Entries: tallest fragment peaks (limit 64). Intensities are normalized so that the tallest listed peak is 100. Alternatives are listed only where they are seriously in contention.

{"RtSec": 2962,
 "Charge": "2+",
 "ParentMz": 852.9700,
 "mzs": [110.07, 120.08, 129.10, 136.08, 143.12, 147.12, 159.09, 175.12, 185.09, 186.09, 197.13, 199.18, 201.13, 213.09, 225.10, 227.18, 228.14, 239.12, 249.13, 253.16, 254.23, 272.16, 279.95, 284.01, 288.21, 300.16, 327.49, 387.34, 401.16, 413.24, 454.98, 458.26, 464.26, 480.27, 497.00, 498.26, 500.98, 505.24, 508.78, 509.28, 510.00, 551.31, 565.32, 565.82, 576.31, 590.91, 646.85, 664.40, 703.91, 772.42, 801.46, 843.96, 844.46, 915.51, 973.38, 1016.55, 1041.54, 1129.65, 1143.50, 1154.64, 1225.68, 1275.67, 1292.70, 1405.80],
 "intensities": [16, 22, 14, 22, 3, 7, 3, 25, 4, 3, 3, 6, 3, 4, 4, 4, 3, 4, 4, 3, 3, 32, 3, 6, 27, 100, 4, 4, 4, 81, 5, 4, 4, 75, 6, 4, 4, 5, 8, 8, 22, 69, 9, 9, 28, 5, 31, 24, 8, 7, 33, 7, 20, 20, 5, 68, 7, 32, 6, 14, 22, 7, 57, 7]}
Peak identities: 175.12 = y1, 480.27 = y4, 551.31 = y5, 664.40 = y6, 801.46 = y7, 915.51 = y8, 458.26 = y8²⁺, 1016.55 = y9, 508.78 = y9²⁺, 1129.65 = y10, 565.32 = y10²⁺, 1292.70 = y11, 646.85 = y11²⁺, 1405.80 = y12, 300.16 = b3, 413.24 = b4, 576.31 = b5, 1041.54 = b9, 1154.64 = b10, 1225.68 = b11, 1275.67 = y11-NH3, 272.16 = a3, 843.96 = parent-H2O²⁺, 844.46 = parent-NH3²⁺, 199.18 = int. LI-CO, 227.18 = int. LI, 110.07 = imm(H), 136.08 = imm(Y), 509.28 = y9²⁺ 13C, 565.82 = y10²⁺ 13C
Top candidate: [+42.0106]-SGLIYLTNHIAPHAR 99%
Modified residues: acetylation on the N-terminus | Chemical formula: C77H121N23O21 | Monoisotopic mass: 1703.9107 Da | Error: +8.6 ppm | Protein: DNA-binding protein Ikaros (IKZF1, Q13422) | Observed mass: 1703.925 Da | Residues the ladder does not order: S1-L3, P12-A14

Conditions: Sample organism: Homo sapiens. Protein cleavage by trypsin. Fragmentation was carried out by HCD.